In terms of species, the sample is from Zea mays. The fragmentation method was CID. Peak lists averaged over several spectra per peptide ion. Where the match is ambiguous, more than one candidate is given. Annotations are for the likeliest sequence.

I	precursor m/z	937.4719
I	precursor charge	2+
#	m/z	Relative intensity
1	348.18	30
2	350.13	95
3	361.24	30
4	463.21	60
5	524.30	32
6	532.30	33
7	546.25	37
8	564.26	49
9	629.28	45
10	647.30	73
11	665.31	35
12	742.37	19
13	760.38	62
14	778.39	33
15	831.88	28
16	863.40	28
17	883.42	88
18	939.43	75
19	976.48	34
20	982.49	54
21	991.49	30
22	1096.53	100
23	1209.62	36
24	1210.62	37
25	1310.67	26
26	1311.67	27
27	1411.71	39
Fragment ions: y3 +TLK at 361.24; y4 +Y at 524.30; y7 +C[+57.0215]QA at 883.42; y8 +V at 982.49; y9 +N at 1096.53; y10 +L at 1209.62; y11 +T at 1310.67; y12 +T at 1411.71; b3 +DAY at 350.13; b4 +I at 463.21; b5 +T at 564.26; b6 +T at 665.31; b7 +L at 778.39; b9 +NV at 991.49; b5-H2O at 546.25; b6-H2O at 647.30; b7-H2O at 760.38; internal AYI at 348.18; y10 isotope at 1210.62; y11 isotope at 1311.67
Candidate peptides:
1) DAYITTLNVC[+57.0215]QAYTLK 99%
PTMs: carbamidomethylation on C10
Calculated mass: 1872.9292 Da
Matched intensity: 79%